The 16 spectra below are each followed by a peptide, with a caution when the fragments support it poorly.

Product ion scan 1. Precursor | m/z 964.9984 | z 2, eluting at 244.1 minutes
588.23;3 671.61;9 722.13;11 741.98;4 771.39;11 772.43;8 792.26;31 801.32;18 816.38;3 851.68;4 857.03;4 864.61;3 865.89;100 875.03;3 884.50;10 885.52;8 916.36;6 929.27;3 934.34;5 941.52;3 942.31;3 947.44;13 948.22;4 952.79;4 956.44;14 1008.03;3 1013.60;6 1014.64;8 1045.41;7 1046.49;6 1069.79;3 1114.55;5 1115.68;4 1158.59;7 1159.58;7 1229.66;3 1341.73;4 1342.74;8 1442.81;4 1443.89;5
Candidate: (+229.16)-GWQAVIETNLTGTFY, 90%
Calculated mass: 1927.9883 Da | Error: -3.1 ppm
Fragment ions: 588.23 = y5 | 771.39 = b5 | 884.50 = b6 | 916.36 = y8 | 1013.60 = b7 | 1045.41 = y9 | 1114.55 = b8 | 1115.68 = b8 M+1 | 1158.59 = y10 | 1341.73 = b10 | 1442.81 = b11 | 1443.89 = b11 M+1

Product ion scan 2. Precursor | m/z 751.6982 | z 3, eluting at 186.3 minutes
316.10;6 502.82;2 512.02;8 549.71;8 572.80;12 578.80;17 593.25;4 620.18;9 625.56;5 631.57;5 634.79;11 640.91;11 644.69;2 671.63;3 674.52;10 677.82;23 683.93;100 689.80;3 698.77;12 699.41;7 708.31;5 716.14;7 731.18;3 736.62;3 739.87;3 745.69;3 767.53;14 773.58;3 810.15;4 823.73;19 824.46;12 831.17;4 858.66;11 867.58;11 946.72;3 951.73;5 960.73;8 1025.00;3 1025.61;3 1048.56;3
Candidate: (+229.16)-FTDDDK(+229.16)TDHLSWEW, 99%
Calculated mass: 2252.0792 Da | Error: -2.8 ppm
Fragment ions: 316.10 = y2-H2O | 512.02 = b9^3 | 578.80 = b11^3 | 593.25 = b3 | 640.91 = b12^3 | 683.93 = b13^3 | 698.77 = b8^2 | 708.31 = b4 | 716.14 = y9^2 | 767.53 = b9^2 | 773.58 = y10^2 | 823.73 = b10^2 | 831.17 = y11^2 | 858.66 = b11-H2O^2 | 867.58 = b11^2 | 960.73 = b12^2 | 1025.00 = b13^2

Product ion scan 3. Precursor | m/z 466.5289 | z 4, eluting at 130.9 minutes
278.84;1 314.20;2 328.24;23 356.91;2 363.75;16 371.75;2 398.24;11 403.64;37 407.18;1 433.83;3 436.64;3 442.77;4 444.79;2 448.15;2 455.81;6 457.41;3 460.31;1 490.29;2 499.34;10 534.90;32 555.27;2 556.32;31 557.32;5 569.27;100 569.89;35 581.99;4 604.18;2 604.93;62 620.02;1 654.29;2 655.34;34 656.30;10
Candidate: (+229.16)-VVAGVAS(-18.01)ALAHK(+229.16)YH, 85%
Calculated mass: 1862.0932 Da | Error: -3.6 ppm
Fragment ions: 328.24 = b5^2 | 363.75 = b6^2 | 398.24 = b7^2 | 403.64 = y9^3 | 442.77 = y5^2 | 499.34 = b3 | 534.90 = y7^2 | 556.32 = b4 | 557.32 = b4 M+1 | 569.27 = y8^2 | 604.93 = y9^2 | 655.34 = b5 | 656.30 = b5 M+1

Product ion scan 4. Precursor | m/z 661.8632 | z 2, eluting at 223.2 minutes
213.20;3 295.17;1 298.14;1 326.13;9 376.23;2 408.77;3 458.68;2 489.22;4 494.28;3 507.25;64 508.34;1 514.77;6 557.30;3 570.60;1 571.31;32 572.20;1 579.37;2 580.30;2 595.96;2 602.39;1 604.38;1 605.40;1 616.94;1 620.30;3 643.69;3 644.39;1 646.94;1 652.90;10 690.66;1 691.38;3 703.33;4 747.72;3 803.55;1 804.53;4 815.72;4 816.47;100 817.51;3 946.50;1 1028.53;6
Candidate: (+229.16)-NIM(+15.99)VIPDLY, 99%
Calculated mass: 1321.7155 Da | Error: -2.7 ppm
Fragment ions: 295.17 = y2 | 489.22 = y4-H2O | 507.25 = y4 | 508.34 = y4 M+1 | 620.30 = y5 | 652.90 = precursor-H2O^2 | 703.33 = b4 | 816.47 = b5 | 817.51 = b5 M+1 | 1028.53 = b7

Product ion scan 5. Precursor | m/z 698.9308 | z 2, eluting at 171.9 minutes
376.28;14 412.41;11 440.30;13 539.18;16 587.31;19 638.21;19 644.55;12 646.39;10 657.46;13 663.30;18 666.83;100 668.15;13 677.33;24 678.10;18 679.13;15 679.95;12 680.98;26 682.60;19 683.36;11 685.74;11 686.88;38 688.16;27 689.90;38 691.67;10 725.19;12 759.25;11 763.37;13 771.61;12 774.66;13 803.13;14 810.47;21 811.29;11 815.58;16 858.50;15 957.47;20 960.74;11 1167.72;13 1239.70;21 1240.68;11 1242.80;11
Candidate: (+229.16)-PLFTAVYK(+229.16), 99%
Calculated mass: 1395.8532 Da | Error: -4.4 ppm
Fragment ions: 376.28 = y1 | 440.30 = b2 | 539.18 = y2 | 587.31 = b3 | 638.21 = y3 | 689.90 = precursor-H2O^2 | 810.47 = y5 | 811.29 = y5 M+1 | 858.50 = b6 | 957.47 = y6

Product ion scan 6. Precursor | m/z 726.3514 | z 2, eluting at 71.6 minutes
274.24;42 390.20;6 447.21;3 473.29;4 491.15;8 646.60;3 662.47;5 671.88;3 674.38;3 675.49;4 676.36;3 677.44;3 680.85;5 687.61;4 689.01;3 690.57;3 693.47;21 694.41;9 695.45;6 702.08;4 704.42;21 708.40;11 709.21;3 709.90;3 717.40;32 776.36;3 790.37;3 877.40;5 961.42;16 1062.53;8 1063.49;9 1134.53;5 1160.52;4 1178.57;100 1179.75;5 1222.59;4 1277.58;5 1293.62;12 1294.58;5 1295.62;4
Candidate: (+229.16)-C(+57.02)TPTTSGEDVR, 99%
Calculated mass: 1450.6925 Da | Error: -2.9 ppm
Fragment ions: 274.24 = y2 | 390.20 = b1 | 473.29 = b2-H2O | 491.15 = b2 | 717.40 = precursor-H2O^2 | 790.37 = b5 | 877.40 = b6 | 961.42 = y9 | 1062.53 = y10 | 1063.49 = b8 | 1160.52 = b9-H2O | 1178.57 = b9 | 1179.75 = b9 M+1 | 1277.58 = b10

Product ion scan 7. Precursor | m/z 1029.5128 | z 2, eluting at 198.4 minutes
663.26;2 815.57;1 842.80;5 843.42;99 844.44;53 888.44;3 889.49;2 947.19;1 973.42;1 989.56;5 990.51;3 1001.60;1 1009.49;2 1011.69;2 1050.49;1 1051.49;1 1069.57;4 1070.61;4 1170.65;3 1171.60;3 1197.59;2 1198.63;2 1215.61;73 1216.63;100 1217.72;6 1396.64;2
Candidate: (+229.16)-AQEEGVPETPQPLTDAF, 90%
Calculated mass: 2057.0156 Da | Error: -2.2 ppm
Fragment ions: 843.42 = b6 | 844.44 = b6 M+1 | 888.44 = y8 | 889.49 = y8 M+1 | 989.56 = y9 | 990.51 = y9 M+1 | 1069.57 = b8 | 1170.65 = b9 | 1197.59 = y11-H2O | 1215.61 = y11

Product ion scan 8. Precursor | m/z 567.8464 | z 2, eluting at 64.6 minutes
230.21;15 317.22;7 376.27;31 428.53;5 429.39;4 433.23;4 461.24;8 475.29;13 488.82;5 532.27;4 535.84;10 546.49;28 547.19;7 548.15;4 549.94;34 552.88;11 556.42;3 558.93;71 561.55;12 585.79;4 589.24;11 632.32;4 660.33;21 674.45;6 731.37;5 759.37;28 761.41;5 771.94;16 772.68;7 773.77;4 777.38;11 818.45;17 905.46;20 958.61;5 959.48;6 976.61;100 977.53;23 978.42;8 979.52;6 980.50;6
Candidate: (+229.16)-SGSQAVK(+229.16), 99%
Calculated mass: 1133.6810 Da | Error: -2.4 ppm
Fragment ions: 317.22 = b1 | 376.27 = y1 | 433.23 = a3 | 461.24 = b3 | 475.29 = y2 | 546.49 = y3 | 558.93 = precursor-H2O^2 | 589.24 = b4 | 632.32 = a5 | 660.33 = b5 | 674.45 = y4 | 731.37 = a6 | 759.37 = b6 | 761.41 = y5 | 818.45 = y6

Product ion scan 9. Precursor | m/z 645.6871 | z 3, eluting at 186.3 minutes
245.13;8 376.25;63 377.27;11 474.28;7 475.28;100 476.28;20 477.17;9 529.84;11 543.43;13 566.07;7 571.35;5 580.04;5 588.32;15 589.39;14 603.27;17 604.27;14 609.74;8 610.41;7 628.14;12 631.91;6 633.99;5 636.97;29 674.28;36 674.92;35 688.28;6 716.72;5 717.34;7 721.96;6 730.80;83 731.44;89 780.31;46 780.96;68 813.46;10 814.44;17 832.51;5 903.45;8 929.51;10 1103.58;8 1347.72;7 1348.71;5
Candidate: (+229.16)-ALENN(+0.98)MSLDEIVK(+229.16), 55%; or (+229.16)-ALEN(+0.98)NMSLDEIVK(+229.16), 45%
Fragment ions, taking the likeliest candidate: 376.25 = y1 | 377.27 = y1 M+1 | 475.28 = y2 | 476.28 = y2 M+1 | 543.43 = b8-H2O^2 or b3 | 571.35 = y3-NH3 | 588.32 = y3 | 609.74 = b9^2 | 674.28 = b10^2 | 717.34 = y4 | 721.96 = b11-H2O^2 | 730.80 = b11^2 | 780.31 = b12^2 | 814.44 = y5-H2O | 832.51 = y5 | 903.45 = b6 | 1103.58 = b8 | 1347.72 = b10 | 1348.71 = b10 M+1

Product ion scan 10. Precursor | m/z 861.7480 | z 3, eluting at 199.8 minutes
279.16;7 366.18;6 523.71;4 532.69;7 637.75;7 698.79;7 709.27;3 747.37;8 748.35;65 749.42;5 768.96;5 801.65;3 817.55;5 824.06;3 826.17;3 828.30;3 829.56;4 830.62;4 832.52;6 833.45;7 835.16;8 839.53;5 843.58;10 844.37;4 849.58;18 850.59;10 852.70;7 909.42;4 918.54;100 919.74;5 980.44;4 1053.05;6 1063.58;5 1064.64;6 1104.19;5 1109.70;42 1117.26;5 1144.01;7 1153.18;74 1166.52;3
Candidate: (+229.16)-NMITQYWPDREATPGDISPY, 90%
Calculated mass: 2582.2314 Da | Error: -3.6 ppm
Fragment ions: 279.16 = y2 | 366.18 = y3 | 709.27 = y13^2 | 748.35 = y7 | 749.42 = y7 M+1 | 817.55 = b5 | 832.52 = b11^2 | 849.58 = y8 | 850.59 = y8 M+1 | 909.42 = b13-H2O^2 | 918.54 = b13^2 | 980.44 = b6 | 1053.05 = b16^2 | 1109.70 = b17^2 | 1153.18 = b18^2 | 1166.52 = b7

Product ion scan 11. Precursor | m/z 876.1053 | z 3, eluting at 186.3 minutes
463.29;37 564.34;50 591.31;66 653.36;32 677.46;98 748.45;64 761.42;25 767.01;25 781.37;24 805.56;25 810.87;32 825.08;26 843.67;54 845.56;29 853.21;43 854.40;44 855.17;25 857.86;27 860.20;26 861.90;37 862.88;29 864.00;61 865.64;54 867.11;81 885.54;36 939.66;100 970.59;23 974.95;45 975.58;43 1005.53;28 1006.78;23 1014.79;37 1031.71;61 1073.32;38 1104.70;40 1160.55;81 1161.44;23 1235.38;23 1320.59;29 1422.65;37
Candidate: (+229.16)-C(+57.02)STNLSLVTDC(+57.02)MEHALTSK(+229.16) as its M+1 isotope, 99%
Calculated mass: 2624.3014 Da
Fragment ions: 463.29 = y2 | 564.34 = y3 | 653.36 = y9^2 | 677.46 = y4 | 748.45 = y5 | 761.42 = y11^2 | 805.56 = b5 | 810.87 = y12^2 | 861.90 = b13-H2O^2 | 885.54 = y6 | 939.66 = b14^2 | 974.95 = b15^2 | 1005.53 = b7 | 1031.71 = b16^2 | 1104.70 = b8 | 1320.59 = b10

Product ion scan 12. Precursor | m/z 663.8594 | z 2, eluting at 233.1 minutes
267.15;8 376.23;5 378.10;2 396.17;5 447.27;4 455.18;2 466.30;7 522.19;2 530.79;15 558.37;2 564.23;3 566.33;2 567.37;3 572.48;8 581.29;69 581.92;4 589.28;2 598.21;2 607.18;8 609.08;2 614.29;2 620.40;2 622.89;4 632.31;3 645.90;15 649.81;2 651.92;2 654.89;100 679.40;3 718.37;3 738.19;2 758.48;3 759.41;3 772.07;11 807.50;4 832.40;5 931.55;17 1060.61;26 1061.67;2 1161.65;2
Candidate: (+229.16)-VFLENVETF, 99%
Calculated mass: 1325.7070 Da | Error: -2.1 ppm
Fragment ions: 267.15 = y2 | 396.17 = y3 | 589.28 = b3 | 654.89 = precursor-H2O^2 | 718.37 = b4 | 832.40 = b5 | 931.55 = b6 | 1060.61 = b7 | 1061.67 = b7 M+1 | 1161.65 = b8

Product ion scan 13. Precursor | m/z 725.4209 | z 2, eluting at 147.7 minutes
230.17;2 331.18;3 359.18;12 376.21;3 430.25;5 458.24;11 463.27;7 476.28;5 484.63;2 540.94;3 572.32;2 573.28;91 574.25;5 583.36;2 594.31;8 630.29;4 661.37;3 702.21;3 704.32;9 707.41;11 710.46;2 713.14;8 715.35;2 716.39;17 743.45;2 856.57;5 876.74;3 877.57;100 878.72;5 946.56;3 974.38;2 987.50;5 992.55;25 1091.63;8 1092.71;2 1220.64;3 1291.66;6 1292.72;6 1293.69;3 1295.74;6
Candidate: (+229.16)-EVN(+0.98)GILMSK(+229.16), 98%
Calculated mass: 1448.8314 Da | Error: -2.9 ppm
Fragment ions: 331.18 = a1 | 359.18 = b1 | 376.21 = y1 | 430.25 = a2 | 458.24 = b2 | 463.27 = y2 | 573.28 = b3 | 574.25 = b3 M+1 | 594.31 = y3 | 630.29 = b4 | 707.41 = y4 | 715.35 = a5 | 716.39 = precursor-H2O^2 | 743.45 = b5 | 856.57 = b6 | 877.57 = y6 | 878.72 = y6 M+1 | 987.50 = b7 | 992.55 = y7 | 1091.63 = y8 | 1092.71 = y8 M+1

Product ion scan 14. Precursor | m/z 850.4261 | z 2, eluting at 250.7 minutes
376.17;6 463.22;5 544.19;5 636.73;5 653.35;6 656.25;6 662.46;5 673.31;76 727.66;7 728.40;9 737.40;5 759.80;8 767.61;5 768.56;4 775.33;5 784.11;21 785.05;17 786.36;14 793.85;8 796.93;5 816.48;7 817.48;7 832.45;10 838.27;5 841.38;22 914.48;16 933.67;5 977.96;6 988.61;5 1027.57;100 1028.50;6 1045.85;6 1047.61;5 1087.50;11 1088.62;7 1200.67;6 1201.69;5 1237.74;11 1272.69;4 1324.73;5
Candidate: (+229.16)-EFFNFLPLSNQD, 99%
Calculated mass: 1698.8456 Da | Error: -4.7 ppm
Fragment ions: 376.17 = y3 | 463.22 = y4 | 653.35 = b3 | 656.25 = y6-NH3 | 673.31 = y6 | 786.36 = y7 | 841.38 = precursor-H2O^2 | 914.48 = b5 | 1027.57 = b6 | 1028.50 = b6 M+1 | 1047.61 = y9 | 1237.74 = b8 | 1324.73 = b9

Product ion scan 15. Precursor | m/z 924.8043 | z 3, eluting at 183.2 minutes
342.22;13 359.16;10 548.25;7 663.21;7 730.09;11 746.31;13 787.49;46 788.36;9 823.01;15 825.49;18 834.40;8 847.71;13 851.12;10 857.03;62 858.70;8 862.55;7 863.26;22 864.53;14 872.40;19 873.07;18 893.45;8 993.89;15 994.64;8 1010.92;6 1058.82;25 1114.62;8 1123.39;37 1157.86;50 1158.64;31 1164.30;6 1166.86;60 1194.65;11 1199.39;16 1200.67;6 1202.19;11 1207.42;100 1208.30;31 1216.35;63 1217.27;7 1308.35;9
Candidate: (+229.16)-SEVLESLNK(+229.16)DAVNEEESVHW, 99%
Calculated mass: 2771.4019 Da | Error: -3.9 ppm
Fragment ions: 342.22 = y2 | 730.09 = b9^2 | 787.49 = b5 or b10^2 | 823.01 = b11^2 | 857.03 = b19^3 | 872.40 = b12^2 | 893.45 = y13^2 | 993.89 = y15^2 or b14^2 | 1058.82 = b15^2 | 1123.39 = b16^2 | 1157.86 = b17-H2O^2 | 1164.30 = y18^2 | 1166.86 = b17^2 | 1199.39 = y10 | 1207.42 = b18-H2O^2 | 1216.35 = b18^2

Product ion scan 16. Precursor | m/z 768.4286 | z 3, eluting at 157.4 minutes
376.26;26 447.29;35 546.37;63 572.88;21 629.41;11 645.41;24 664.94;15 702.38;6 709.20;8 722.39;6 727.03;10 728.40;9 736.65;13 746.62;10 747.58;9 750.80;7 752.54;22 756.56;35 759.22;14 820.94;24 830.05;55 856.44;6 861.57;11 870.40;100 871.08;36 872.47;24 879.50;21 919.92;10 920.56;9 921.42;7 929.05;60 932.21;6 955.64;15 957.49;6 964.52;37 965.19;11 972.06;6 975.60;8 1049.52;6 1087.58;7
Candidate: (+229.16)-QIAC(+57.02)GISQGLADNTVVAK(+229.16), 99%
Calculated mass: 2302.2721 Da | Error: -3.5 ppm
Fragment ions: 376.26 = y1 | 447.29 = y2 | 546.37 = y3 | 572.88 = b9^2 | 629.41 = b10^2 | 645.41 = y4 | 664.94 = b11^2 | 702.38 = b4 | 722.39 = b12^2 | 728.40 = y5-H2O | 746.62 = y5 | 820.94 = b14-H2O^2 | 830.05 = b14^2 | 870.40 = b15-H2O^2 | 872.47 = b6 | 879.50 = b15^2 | 919.92 = b16-H2O^2 | 929.05 = b16^2 | 955.64 = b17-H2O^2 | 957.49 = y7-H2O | 964.52 = b17^2 | 975.60 = y7 | 1087.58 = b8

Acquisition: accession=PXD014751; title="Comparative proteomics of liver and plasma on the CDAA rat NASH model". Sampled organism(s): Rattus norvegicus. Liver homogenised, or plasma depleted of six abundant proteins; SDS denaturation, TCEP/iodoacetamide, acetone precipitation, trypsin/LysC digest, TMT labelling, high-pH reversed-phase fractionation into 8 fractions; nanoLC C18 75 cm, Orbitrap Fusion Lumos SPS-MS3. Proteins were cut into peptides with trypsin. Precursors were fragmented using CID; instrument: Orbitrap Fusion Lumos. Fragment masses are of low resolution, good to about 0.5 m/z.